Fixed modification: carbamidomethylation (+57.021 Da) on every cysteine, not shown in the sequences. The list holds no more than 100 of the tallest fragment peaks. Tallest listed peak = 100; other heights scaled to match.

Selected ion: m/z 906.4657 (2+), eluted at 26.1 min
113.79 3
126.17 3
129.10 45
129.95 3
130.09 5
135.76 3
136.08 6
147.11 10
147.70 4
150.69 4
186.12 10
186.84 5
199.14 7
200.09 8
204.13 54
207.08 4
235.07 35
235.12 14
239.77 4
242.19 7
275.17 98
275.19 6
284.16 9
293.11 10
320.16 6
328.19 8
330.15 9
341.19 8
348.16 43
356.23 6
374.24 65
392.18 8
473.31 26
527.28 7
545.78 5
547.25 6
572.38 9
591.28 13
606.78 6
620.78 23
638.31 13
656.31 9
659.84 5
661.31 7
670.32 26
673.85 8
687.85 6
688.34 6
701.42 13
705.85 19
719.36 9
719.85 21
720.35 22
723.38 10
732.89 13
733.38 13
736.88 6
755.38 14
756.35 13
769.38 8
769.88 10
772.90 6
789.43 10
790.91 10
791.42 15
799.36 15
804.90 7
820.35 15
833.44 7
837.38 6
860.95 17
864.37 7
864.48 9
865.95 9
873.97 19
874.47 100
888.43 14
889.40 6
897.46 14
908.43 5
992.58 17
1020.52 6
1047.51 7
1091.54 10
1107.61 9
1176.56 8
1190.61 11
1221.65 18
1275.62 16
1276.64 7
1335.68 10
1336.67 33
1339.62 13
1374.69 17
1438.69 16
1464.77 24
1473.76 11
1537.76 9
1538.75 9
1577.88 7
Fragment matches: 147.11 y_1, 204.13 y_2, 275.17 y_3, 374.24 y_4, 473.31 y_5, 572.38 y_6, 701.42 y_7, 864.48 y_8, 992.58 y_9, 1107.61 y_10, 1221.65 y_11, 1336.67 y_12, 1464.77 y_13, 732.89 y_13++, 789.43 y_14++, 235.07 b_2, 348.16 b_3, 591.28 b_5, 820.35 b_7, 620.78 b_10++, 1339.62 b_11, 670.32 b_11++, 1438.69 b_12, 719.85 b_12++, 1537.76 b_13, 769.38 b_13++, 804.90 b_14++, 129.10 y_1-H2O, 130.09 y_1-NH3, 186.12 y_2-H2O, 356.23 y_4-H2O, 659.84 y_12-H2O++, 284.16 b_3-CH4SO, 330.15 b_3-H2O, 527.28 b_5-CH4SO, 756.35 b_7-CH4SO, 1047.51 b_9-CH4SO, 547.25 b_9-H2O++, 1275.62 b_11-CH4SO, 661.31 b_11-H2O++, 1374.69 b_12-CH4SO, 1473.76 b_13-CH4SO, 207.08 a_2, 320.16 a_3, 874.47 precursor-CH4SO++, 897.46 precursor-H2O++, 199.14 int VV, 242.19 int IK, 293.11 int YE, 328.19 int EVV, 392.18 int YEV, 136.08 Y immonium, 720.35 b_12++ isotope, 733.38 y_13++ isotope, 769.88 b_13++ isotope, 1538.75 b_13 isotope
Potential peptides: {"M[Oxidation]SIKDNN[Deamidated]KYEVVVAGK": "98%"}
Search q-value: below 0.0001
Precursor neutral mass: 1810.917 Da
Order taken from the database: M1-S2

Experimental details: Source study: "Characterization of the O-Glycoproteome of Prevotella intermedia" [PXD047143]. Organism(s): Prevotella intermedia ATCC 25611 = DSM 20706. The sample: strain: ATCC 25611. Digestion was done with trypsin. Source instrument: Orbitrap Fusion Lumos.